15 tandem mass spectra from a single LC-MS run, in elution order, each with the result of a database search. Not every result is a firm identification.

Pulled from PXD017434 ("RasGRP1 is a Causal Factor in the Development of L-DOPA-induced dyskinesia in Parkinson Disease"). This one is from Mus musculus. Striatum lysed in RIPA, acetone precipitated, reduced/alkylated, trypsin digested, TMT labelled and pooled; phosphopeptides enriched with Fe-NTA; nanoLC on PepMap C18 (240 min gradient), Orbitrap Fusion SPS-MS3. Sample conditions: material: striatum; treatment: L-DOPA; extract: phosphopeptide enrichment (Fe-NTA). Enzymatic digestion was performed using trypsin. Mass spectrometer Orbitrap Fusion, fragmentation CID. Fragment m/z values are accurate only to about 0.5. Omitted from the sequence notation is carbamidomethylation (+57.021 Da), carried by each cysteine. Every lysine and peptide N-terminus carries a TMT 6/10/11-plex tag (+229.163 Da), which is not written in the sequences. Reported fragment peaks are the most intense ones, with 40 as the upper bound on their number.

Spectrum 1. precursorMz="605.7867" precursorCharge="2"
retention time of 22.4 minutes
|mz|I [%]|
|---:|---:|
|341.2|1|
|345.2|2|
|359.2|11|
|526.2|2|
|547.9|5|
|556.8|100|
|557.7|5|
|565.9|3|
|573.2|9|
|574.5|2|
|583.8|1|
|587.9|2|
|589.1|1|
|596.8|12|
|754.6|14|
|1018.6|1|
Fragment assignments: 556.8 = precursor-H3PO4++ | 754.6 = b5-H3PO4 | 596.8 = precursor-H2O++ | 359.2 = y3 | 345.2 = b1 | 526.2 = b2
ID: DT[+79.9663]PQTPSR (85%); else DTPQT[+79.9663]PSR (10%)
Molecular formula: C44[13C]4H81N13[15N]O20P
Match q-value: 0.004
Organism: Mus musculus

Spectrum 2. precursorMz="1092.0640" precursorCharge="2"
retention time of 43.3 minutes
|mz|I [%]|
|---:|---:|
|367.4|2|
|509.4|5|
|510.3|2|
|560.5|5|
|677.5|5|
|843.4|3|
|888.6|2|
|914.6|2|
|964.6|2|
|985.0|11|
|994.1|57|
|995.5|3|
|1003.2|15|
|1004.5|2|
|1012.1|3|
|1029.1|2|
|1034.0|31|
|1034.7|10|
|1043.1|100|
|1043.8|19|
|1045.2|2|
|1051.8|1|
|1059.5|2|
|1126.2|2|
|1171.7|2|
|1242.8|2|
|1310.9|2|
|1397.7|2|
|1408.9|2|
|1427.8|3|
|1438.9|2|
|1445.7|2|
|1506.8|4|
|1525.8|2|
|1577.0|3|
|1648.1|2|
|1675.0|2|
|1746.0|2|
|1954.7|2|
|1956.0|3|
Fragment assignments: 1043.1 = precursor-H3PO4++ | 677.5 = b5 | 560.5 = y3 | 509.4 = b3 | 1506.8 = y9 | 995.5 = b8-NH3 | 1577.0 = y11-H3PO4 | 843.4 = b7-H3PO4 | 1408.9 = y9-H3PO4 | 1675.0 = y11 | 914.6 = b8-H3PO4 | 1242.8 = y7 | 1525.8 = b11-H3PO4 | 510.3 = b3 iso1 | 1438.9 = b10-H2O | 1648.1 = y12-H3PO4 | 1171.7 = y6
ID: HAAPAPS[+79.9663]AKSS[+79.9663]PSK (60%); else HAAPAPS[+79.9663]AKS[+79.9663]SPSK (35%)
Organism: Mus musculus

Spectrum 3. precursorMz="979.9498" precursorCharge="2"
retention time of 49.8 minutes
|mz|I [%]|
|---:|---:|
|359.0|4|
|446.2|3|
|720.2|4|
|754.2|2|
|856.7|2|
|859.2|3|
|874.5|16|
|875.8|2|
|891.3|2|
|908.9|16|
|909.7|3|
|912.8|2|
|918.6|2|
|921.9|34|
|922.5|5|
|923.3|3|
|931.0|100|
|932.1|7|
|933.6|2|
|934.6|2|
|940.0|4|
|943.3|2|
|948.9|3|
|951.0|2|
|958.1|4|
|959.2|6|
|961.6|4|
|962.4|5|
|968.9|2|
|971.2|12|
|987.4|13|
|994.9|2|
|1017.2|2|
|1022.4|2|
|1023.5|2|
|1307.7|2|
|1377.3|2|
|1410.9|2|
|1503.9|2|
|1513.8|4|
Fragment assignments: 931.0 = precursor-H3PO4++ | 874.5 = y6 | 987.4 = b8-H3PO4 | 971.2 = precursor-H2O++ | 720.2 = y4 | 1513.8 = y12 | 446.2 = b2 | 1023.5 = y7-H2O
ID: ESPGGCTS[+79.9663]PGSQEK (85%)
Molecular formula: C71[13C]8H130N19[15N]2O32PS
Organism: Mus musculus

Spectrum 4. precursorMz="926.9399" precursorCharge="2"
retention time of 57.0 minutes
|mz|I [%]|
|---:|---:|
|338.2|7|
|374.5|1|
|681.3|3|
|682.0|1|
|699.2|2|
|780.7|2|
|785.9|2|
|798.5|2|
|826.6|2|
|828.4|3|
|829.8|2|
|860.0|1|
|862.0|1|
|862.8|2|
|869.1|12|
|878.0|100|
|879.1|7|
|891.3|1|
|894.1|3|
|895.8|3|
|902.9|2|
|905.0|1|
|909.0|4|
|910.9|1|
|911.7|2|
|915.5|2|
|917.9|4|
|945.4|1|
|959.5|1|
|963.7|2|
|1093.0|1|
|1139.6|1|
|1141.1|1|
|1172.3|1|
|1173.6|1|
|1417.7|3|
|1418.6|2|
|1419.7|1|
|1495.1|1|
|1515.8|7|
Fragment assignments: 878.0 = precursor-H3PO4++ | 1515.8 = b9 | 338.2 = y2 | 917.9 = precursor-H2O++ | 1417.7 = b9-H3PO4 | 681.3 = y5 | 963.7 = y7 | 1418.6 = b9-H3PO4 iso1
ID: ESKSS[+79.9663]DDIDYR (50%); else ES[+79.9663]KSSDDIDYR (25%); else ESKS[+79.9663]SDDIDYR (20%)
Organism: Mus musculus

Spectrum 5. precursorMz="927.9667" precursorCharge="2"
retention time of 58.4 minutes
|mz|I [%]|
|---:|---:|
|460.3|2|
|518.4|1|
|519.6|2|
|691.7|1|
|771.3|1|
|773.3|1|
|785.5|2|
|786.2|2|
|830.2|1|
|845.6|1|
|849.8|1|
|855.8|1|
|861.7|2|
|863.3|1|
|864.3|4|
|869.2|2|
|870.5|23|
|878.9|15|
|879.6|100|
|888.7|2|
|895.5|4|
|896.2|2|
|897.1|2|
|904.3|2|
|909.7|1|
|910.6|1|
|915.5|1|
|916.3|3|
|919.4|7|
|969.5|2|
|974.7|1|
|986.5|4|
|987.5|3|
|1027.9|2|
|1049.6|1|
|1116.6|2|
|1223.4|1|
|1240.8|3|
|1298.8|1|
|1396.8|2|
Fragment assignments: 878.9 = precursor-H3PO4++ | 986.5 = b8 | 987.5 = b8 iso1 | 869.2 = y6 | 771.3 = y6-H3PO4
ID: ETPAASEAPSS[+79.9663]AAK (55%); else ETPAASEAPS[+79.9663]SAAK (35%)
Organism: Mus musculus

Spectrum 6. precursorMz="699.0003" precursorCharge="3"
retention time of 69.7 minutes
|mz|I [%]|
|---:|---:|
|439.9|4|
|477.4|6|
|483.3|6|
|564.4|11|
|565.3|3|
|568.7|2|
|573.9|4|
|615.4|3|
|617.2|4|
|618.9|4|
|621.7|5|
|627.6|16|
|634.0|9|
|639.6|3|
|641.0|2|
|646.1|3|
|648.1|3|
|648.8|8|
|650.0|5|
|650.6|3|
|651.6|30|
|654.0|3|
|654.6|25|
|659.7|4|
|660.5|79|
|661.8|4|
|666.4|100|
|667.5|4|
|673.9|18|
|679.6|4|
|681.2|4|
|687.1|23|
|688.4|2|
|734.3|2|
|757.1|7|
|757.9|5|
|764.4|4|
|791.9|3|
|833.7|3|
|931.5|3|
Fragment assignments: 660.5 = y11++ | 651.6 = y4 | 673.9 = b11-H3PO4++ | 564.4 = y3 | 483.3 = b8-H3PO4++ | 477.4 = y2 | 764.4 = y5 | 439.9 = b7-H3PO4++ | 833.7 = y6-H3PO4 | 931.5 = y6 | 565.3 = y3 iso1
ID: IS[+79.9663]QHGGSSTS[+79.9663]LSSTK (35%); else ISQHGGS[+79.9663]STS[+79.9663]LSSTK (15%); else IS[+79.9663]QHGGSST[+79.9663]SLSSTK (10%); else IS[+79.9663]QHGGSS[+79.9663]TSLSSTK (10%)

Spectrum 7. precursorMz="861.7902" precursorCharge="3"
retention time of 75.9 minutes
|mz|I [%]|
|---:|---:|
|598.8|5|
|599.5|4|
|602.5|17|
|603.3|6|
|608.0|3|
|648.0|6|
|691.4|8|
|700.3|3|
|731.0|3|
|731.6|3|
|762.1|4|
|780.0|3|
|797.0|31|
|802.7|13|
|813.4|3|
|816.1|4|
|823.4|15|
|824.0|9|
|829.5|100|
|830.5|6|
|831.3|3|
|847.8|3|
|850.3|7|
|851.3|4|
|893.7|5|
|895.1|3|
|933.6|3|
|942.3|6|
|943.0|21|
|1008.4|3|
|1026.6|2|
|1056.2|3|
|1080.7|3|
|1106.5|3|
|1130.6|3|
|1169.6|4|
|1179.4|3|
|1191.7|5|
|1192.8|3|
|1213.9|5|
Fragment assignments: 829.5 = precursor-H3PO4+++ | 602.5 = y3 | 1191.7 = b10-H3PO4 | 780.0 = y9++ | 1192.8 = b10-H3PO4 iso1
ID: RLPSSPASPS[+79.9663]PKGT[+79.9663]PEK (85%)
Molecular formula: C99[13C]12H188N25[15N]3O37P2
Organism: Mus musculus

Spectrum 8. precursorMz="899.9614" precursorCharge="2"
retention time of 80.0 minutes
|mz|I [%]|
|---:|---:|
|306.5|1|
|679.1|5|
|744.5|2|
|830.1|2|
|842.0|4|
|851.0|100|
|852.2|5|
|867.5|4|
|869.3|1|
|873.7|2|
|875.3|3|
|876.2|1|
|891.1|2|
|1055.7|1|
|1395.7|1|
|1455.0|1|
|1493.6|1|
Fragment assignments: 851.0 = precursor-H3PO4++ | 679.1 = y10-H3PO4++ | 744.5 = y6 | 1055.7 = b5
ID: DGS[+79.9663]KEPIVEMR (90%)
Molecular formula: C68[13C]8H130N17[15N]2O26PS
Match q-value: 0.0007
Organism: Mus musculus

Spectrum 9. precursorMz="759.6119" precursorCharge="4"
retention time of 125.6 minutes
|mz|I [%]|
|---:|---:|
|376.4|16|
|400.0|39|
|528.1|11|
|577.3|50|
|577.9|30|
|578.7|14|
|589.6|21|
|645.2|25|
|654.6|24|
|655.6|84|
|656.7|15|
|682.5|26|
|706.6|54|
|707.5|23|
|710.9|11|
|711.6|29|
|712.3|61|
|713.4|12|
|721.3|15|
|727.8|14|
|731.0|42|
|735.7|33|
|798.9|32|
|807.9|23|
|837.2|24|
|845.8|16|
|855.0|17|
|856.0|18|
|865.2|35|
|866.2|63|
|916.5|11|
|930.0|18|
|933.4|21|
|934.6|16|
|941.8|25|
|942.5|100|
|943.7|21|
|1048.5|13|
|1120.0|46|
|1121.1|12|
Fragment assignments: 655.6 = y9++ | 706.6 = y11-H3PO4++ | 400.0 = y5++ | 865.2 = y13++ | 941.8 = b14++ | 837.2 = y12++ | 933.4 = b6 | 930.0 = y14++ | 376.4 = y1 | 1048.5 = b7 | 916.5 = b6-NH3
ID: YNSPELDEEGYSIRPEEPGS[+79.9663]TK (60%); else YNSPELDEEGYSIRPEEPGST[+79.9663]K (40%)
Organism: Mus musculus

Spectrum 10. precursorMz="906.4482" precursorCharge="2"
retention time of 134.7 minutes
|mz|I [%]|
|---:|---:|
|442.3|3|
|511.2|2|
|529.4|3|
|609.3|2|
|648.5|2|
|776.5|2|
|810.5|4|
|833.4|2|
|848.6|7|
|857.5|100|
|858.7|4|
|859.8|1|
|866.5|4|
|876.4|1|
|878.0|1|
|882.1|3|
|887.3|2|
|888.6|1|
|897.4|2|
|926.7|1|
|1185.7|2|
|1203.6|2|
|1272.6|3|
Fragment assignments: 857.5 = precursor-H3PO4++ | 810.5 = y8-H3PO4 | 1272.6 = b11-H3PO4 | 442.3 = y4 | 776.5 = b5 | 1203.6 = b10 | 833.4 = b6 | 511.2 = y5-H3PO4 | 609.3 = y5 | 1185.7 = b10-H2O
ID: AFSIQGAPSDS[+79.9663]GPLR (85%)
Molecular formula: C73[13C]4H124N20[15N]O27P

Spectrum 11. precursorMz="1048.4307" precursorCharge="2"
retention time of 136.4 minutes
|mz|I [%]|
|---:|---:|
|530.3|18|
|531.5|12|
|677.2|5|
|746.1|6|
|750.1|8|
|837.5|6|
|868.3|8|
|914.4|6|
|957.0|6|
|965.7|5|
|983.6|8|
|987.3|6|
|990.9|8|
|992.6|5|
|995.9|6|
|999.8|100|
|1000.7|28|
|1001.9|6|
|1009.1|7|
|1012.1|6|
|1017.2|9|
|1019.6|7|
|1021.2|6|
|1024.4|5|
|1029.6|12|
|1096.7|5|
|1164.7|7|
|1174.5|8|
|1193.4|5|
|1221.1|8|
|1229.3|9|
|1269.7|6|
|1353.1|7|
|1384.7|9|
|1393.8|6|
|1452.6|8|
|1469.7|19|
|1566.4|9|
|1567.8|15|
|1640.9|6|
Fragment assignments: 999.8 = precursor-H3PO4++ | 530.3 = y4 or b3-H2O | 1566.4 = b11 | 677.2 = b4 | 1024.4 = b7
ID: ASCEALYS[+79.9663]EMDPEER (75%); else ASCEALY[+79.9663]SEMDPEER (10%)
Organism: Mus musculus

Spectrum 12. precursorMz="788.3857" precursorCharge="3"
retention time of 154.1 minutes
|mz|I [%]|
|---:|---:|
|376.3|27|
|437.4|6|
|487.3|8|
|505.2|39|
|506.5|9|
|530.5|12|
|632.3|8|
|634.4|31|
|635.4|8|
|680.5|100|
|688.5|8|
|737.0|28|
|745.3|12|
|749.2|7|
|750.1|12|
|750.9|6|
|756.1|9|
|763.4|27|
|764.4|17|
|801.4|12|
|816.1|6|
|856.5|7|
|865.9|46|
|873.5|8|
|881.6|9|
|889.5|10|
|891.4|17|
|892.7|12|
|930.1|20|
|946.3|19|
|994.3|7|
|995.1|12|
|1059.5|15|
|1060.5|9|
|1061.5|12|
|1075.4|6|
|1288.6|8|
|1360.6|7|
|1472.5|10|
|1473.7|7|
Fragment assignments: 680.5 = b10++ | 505.2 = y2 | 634.4 = y3 | 737.0 = b11++ | 763.4 = y4 | 376.3 = y1 | 930.1 = b14++ | 946.3 = b6 | 764.4 = y4 iso1 | 891.4 = y5 | 1059.5 = b7 | 745.3 = y4-H2O | 1472.5 = b11 | 1060.5 = b7 iso1 | 756.1 = precursor-H3PO4+++ | 635.4 = y3 iso1 | 873.5 = y5-H2O | 487.3 = y2-H2O | 1288.6 = b9 | 856.5 = b13-H2O++ | 994.3 = b15++ | 1075.4 = y7
ID: SYSS[+79.9663]PDITQALQEEEK (45%); else SY[+79.9663]SSPDITQALQEEEK (40%); else SYS[+79.9663]SPDITQALQEEEK (10%)
Organism: Mus musculus

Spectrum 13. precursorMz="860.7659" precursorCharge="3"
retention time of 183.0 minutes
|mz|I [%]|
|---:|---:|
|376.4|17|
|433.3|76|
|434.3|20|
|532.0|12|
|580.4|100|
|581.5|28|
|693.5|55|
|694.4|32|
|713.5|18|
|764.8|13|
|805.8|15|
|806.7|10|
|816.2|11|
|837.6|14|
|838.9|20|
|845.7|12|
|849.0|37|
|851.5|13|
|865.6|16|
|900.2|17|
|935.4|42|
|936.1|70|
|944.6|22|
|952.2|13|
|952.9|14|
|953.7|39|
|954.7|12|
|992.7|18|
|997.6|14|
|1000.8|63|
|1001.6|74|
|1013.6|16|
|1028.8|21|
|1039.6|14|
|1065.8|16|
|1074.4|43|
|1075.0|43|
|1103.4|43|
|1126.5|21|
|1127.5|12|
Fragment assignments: 580.4 = y3 | 433.3 = y2 | 1000.8 = b17++ | 693.5 = y4 | 1074.4 = b18++ | 1103.4 = b19++ | 935.4 = b16-H2O++ | 849.0 = y14++ | 694.4 = y4 iso1 | 581.5 = y3 iso1 | 944.6 = b16++ | 1126.5 = b8 | 434.3 = y2 iso1 | 376.4 = y1 | 865.6 = b14++ | 1013.6 = b7 | 851.5 = y6 | 952.2 = b17-H3PO4++ | 1127.5 = b8 iso1
ID: ATLS[+79.9663]DSEIETNSATSAIFGK (45%); else ATLSDS[+79.9663]EIETNSATSAIFGK (30%); else AT[+79.9663]LSDSEIETNSATSAIFGK (25%)
Organism: Mus musculus

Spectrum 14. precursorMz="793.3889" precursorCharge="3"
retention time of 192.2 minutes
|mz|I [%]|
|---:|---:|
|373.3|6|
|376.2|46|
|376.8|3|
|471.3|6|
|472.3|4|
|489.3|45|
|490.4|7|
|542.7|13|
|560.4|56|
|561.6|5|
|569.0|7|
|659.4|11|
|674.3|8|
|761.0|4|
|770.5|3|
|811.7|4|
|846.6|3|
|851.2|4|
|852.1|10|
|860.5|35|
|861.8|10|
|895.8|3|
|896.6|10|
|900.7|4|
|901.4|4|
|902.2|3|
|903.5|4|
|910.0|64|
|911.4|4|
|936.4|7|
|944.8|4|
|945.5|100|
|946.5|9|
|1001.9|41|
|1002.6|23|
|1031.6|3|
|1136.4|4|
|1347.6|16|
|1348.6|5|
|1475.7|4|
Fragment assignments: 945.5 = b14++ | 910.0 = b13++ | 560.4 = y3 | 376.2 = y1 | 489.3 = y2 | 1001.9 = b15++ | 860.5 = b12++ | 1347.6 = b9 | 659.4 = y4 | 896.6 = b14-H3PO4++ | 674.3 = b9++ | 490.4 = y2 iso1 | 569.0 = b8-H3PO4++ | 471.3 = y2-H2O | 561.6 = y3 iso1 | 1348.6 = b9 iso1 | 1136.4 = b8-H3PO4 | 911.4 = y14-H3PO4++ | 1475.7 = b10 | 903.5 = y6 | 770.5 = y5-H2O | 1031.6 = y7
ID: ETS[+79.9663]PETS[+79.9663]LIQDEVALK (30%); else ETS[+79.9663]PET[+79.9663]SLIQDEVALK (30%); else ET[+79.9663]S[+79.9663]PETSLIQDEVALK (25%); else ET[+79.9663]SPETS[+79.9663]LIQDEVALK (5%)
Organism: Mus musculus

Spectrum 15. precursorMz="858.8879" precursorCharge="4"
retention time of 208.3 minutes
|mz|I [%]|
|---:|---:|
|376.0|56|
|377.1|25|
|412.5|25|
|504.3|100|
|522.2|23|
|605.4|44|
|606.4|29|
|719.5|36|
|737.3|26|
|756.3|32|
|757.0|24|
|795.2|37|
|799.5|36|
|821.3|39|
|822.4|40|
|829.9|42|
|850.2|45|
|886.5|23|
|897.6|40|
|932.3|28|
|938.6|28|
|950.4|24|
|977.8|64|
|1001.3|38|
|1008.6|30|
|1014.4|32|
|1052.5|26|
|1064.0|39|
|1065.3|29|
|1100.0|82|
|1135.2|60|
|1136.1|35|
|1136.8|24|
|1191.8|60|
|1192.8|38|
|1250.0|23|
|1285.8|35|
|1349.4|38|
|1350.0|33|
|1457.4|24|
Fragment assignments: 504.3 = y2 | 1135.2 = b19++ | 1191.8 = b20++ | 376.0 = y1 | 605.4 = y3 | 821.3 = b13++ | 1064.0 = b17++ | 1349.4 = b23++ | 1457.4 = b11
ID: SEPSS[+79.9663]PDHGSS[+79.9663]AIEQDLAALDAEMTQK (25%); else SEPS[+79.9663]S[+79.9663]PDHGSSAIEQDLAALDAEMTQK (20%); else SEPSS[+79.9663]PDHGS[+79.9663]SAIEQDLAALDAEMTQK (20%); else S[+79.9663]EPSS[+79.9663]PDHGSSAIEQDLAALDAEMTQK (5%)